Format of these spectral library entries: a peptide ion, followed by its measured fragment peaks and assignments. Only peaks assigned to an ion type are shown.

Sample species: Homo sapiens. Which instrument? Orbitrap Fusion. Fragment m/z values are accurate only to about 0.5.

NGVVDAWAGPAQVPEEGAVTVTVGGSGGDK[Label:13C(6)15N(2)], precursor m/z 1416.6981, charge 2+
159.02,10 (W immonium);
271.10,33 (b3);
370.15,11 (b4);
384.17,15 (y4);
467.14,13 (b5-H2O);
511.23,10 (y6-NH3);
528.22,20 (y6);
539.18,15 (b6-NH3);
556.18,18 (b6);
585.20,56 (y7);
586.25,15 (y7+i);
666.24,10 (y8-H2O);
684.35,26 (y8);
685.25,10 (y8+i);
714.29,12 (a7);
725.24,13 (b7-NH3);
742.28,15 (b7);
768.37,9 (y9-NH3);
785.34,64 (y9);
786.30,24 (y9+i);
796.37,16 (b8-NH3);
813.38,19 (b8);
853.28,9 (b9-NH3);
870.28,13 (b9);
884.38,23 (y10);
985.40,43 (y11);
986.41,21 (y11+i);
1084.48,14 (y12);
1166.50,12 (b12);
1212.51,23 (y14);
1213.44,15 (y14+i);
1265.53,10 (b13);
1266.56,9 (b13+i);
1341.51,9 (y15);
1549.60,11 (y17-H2O);
1567.60,100 (y17);
1568.62,86 (y17+i);
1666.71,15 (y18);
1667.61,18 (y18+i)
Estimated probability: 99%

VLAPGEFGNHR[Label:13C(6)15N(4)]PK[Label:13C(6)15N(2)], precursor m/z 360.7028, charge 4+
137.14,67 (y1-H2O);
155.06,73 (y1);
185.07,99 (a2);
213.13,100 (b2);
252.14,36 (y2);
256.14,14 (a3);
278.17,36 (y4^2);
284.18,70 (b3 or b6^2);
363.63,37 (y6^2);
381.26,28 (b4);
400.25,19 (y3-H2O);
418.25,39 (y3);
437.30,27 (y7^2);
537.29,15 (y4-H2O);
555.32,32 (y4);
669.36,16 (y5);
726.38,41 (y6);
873.44,15 (y7)
Estimated probability: 99%

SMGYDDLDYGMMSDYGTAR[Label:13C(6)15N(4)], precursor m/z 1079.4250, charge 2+
185.12,17 (y1);
191.08,24 (a2);
219.12,21 (b2);
256.14,8 (y2);
276.08,27 (b3);
411.18,10 (a4);
414.21,16 (y4);
536.23,9 (b5-H2O);
554.16,7 (b5);
559.27,7 (y5-H2O);
577.30,59 (y5);
578.22,16 (y5+i);
651.23,9 (b6-H2O);
692.35,11 (y6);
779.32,30 (y7);
780.30,12 (y7+i);
897.38,5 (b8);
910.41,36 (y8);
911.40,19 (y8+i);
1041.43,24 (y9);
1042.42,12 (y9+i);
1081.48,9 (y10-NH3);
1098.43,100 (y10);
1099.40,53 (y10+i);
1261.46,77 (y11);
1262.46,49 (y11+i);
1376.49,59 (y12);
1377.49,50 (y12+i);
1489.53,18 (y13);
1490.56,15 (y13+i);
1604.57,12 (y14);
1605.54,13 (y14+i);
1719.59,14 (y15);
1720.58,14 (y15+i)
Estimated probability: 99%